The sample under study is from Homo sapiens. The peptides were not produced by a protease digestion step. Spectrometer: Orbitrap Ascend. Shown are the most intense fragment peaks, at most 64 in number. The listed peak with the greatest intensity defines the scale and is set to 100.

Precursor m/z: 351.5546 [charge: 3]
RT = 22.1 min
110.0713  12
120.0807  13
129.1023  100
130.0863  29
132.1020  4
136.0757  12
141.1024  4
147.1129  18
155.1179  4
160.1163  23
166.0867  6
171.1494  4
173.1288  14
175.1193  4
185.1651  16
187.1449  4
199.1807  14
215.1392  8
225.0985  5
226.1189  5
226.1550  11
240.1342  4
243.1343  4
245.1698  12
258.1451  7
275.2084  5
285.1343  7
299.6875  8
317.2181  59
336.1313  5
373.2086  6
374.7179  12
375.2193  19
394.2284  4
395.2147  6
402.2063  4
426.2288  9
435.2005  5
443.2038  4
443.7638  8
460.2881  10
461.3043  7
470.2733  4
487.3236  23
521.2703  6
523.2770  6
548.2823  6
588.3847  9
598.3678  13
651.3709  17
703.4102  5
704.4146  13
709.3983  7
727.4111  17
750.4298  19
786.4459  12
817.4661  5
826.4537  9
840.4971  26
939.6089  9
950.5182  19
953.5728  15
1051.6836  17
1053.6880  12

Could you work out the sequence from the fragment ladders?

Since the precursor at m/z 351.5546 has charge 3+, its neutral mass is 1051.642 Da.

y series, reading in from the C-terminus, initial value water plus a proton (19.018):
y1 147.1129: +128.0951 = K
y2 275.2084: +128.0955 = K
y? 461.3043: +186.0959 = a mass that would fit W, or S + V
y? 598.3678: +137.0635 = H
y? 727.4111: +129.0433 = E
y? 840.4971: +113.0860 = L/I
y? 953.5728: +113.0757 = L/I
Last y ion to MH+: 99.08 = V

Reading, N- to C-terminus: VLLEH[186.0959]KK (unresolved stretches are given as masses). L is written for L/I.

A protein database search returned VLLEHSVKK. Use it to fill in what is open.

SV weighs 186.100, for the gap of 186.0959.
Total: 1051.639 Da calculated, 1051.642 Da from the precursor.

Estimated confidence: 0.99
Fragment ions: imm. H = 110.0713; y1-18 = 129.1023; y1-17 = 130.0863; y1 = 147.1129; a2 = 185.1651; y2 = 275.2084; y5^2 = 299.6875; y4 = 461.3043; y5 = 598.3678; y6-18 = 709.3983; y6 = 727.4111; y7 = 840.4971; y8 = 953.5728